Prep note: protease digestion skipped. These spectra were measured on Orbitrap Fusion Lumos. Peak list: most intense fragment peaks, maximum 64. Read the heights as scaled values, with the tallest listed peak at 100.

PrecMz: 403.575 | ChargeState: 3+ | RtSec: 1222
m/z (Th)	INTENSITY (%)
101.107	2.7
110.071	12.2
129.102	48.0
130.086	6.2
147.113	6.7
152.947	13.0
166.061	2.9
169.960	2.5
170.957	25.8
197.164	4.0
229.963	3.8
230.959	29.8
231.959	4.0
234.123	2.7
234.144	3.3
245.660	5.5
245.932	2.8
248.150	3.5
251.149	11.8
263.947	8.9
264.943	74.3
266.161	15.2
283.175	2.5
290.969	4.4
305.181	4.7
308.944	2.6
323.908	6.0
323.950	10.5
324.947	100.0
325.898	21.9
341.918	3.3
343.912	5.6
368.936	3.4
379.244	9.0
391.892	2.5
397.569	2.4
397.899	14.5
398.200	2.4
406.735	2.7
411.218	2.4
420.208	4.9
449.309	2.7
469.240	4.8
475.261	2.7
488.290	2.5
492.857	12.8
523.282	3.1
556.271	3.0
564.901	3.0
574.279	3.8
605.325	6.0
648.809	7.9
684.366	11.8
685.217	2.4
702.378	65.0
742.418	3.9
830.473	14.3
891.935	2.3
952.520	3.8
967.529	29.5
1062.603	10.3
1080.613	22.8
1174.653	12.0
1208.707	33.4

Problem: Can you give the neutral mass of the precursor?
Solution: The neutral mass is 1207.703 Da, from (m/z − 1.00728) × 3.

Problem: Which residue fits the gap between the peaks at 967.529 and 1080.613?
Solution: Gap of 113.084 observed, consistent with residue mass 113.084 for leucine or isoleucine (L/I).

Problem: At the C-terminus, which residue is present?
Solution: Lysine, written K.

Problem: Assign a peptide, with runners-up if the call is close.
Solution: KLHKPGKDASK (0.99)

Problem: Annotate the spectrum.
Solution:
147.113 → y1
234.144 → y2
305.181 → y3
420.208 → y4
605.325 → y6
702.378 → y7
830.473 → y8
967.529 → y9
1080.613 → y10
379.244 → b3
488.290 → b9^2
1062.603 → b10
129.102 → y1-18
130.086 → y1-17
684.366 → y7-18
406.735 → y8-18^2
475.261 → y9-18^2
245.660 → b4-17^2
101.107 → a1
397.569 → precursor-18^3
397.899 → precursor-17^3
1208.707 → precursor
283.175 → KPG internal
398.200 → PGKD internal
469.240 → PGKDA internal
556.271 → PGKDAS internal
110.071 → immonium H